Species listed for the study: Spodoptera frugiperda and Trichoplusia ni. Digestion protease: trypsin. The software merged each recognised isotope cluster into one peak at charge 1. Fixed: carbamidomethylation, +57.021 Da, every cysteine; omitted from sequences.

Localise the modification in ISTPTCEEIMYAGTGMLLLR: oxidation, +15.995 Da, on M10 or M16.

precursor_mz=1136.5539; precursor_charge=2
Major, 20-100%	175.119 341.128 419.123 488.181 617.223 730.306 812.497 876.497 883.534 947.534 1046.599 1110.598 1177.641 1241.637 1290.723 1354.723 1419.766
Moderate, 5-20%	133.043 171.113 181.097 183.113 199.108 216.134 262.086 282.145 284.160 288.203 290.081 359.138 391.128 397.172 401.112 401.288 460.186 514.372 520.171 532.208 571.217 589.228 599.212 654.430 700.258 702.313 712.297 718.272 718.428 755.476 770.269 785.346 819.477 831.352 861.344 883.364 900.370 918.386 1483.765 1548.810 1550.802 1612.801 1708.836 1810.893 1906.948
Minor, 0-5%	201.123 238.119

Take y8 at 876.497, y9 at 947.534 and y10 at 1110.598: this evidence fits M16 and not M10. M16 carries the modification: ISTPTCEEIMYAGTGM[Oxidation]LLLR.

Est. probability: 0.99
Fragment assignments: y11-CH4SO 1177.641, y10-CH4SO 1046.599, y11 1241.637, y9-CH4SO 883.534, int. PTCEE 617.223, y8-CH4SO 812.497, y10 1110.598, y12-CH4SO 1290.723, y8 876.497, y9 947.534, int. PTCEEI 730.306, int. PTCE 488.181, y13-CH4SO 1419.766, y1 175.119, int. CEE 419.123, y12 1354.723, int. PTC-H2O 341.128, int. PTC 359.138, y13 1483.765, y15-CH4SO 1708.836, y14-CH4SO 1548.810, b3-H2O 284.160, y2 288.203, y6-CH4SO 654.430, y6 718.428, y14 1612.801, y3 401.288, b2-H2O 183.113, int. CEEI 532.208, int. TPTC 460.186, y4 514.372, y17-CH4SO 1906.948, imm. C(cam) 133.043, y7-CH4SO 755.476, y7 819.477, b8 918.386, int. TCE 391.128, int. TCEE 520.171, int. CEE-H2O 401.112, b8-H2O 900.370, b2 201.123